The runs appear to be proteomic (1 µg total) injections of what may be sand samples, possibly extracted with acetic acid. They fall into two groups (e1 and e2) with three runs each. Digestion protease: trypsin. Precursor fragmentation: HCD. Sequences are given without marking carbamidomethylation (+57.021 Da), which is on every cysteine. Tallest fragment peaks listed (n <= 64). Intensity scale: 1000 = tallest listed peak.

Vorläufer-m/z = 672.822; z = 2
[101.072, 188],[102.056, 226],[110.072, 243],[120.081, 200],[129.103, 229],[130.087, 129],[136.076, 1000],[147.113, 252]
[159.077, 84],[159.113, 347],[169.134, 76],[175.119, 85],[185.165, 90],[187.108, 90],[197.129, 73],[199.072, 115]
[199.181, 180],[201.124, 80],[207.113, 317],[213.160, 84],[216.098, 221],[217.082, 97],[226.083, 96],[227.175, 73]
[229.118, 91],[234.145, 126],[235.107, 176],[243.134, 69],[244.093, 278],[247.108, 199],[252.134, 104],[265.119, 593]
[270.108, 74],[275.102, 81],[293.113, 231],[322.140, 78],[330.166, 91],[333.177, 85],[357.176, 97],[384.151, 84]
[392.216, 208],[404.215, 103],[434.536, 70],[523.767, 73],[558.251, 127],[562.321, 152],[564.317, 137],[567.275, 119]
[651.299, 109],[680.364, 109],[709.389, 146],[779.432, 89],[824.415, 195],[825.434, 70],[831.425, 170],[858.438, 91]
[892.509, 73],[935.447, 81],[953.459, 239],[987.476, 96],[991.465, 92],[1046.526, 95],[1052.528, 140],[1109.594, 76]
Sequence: EYVEDFGLSASK [secure]
Monoisotopic mass: 1343.6245 Da; Matched intensity: 45%; Stretches of unproven order: E1-Y2, G7-L8, S9-A10
Annotated peaks:
- a1, 102.056
- imm F, 120.081
- y1-H2O, 129.103
- y1-NH3, 130.087
- imm Y, 136.076
- y1, 147.113
- int SA, 159.077
- int LS, 201.124
- int VE, 229.118
- y2, 234.145
- a2, 265.119
- b2-H2O, 275.102
- b2, 293.113
- y4, 392.216
- y6, 562.321
- y7, 709.389
- y8, 824.415
- y9-H2O, 935.447
- y9, 953.459
- y10, 1052.528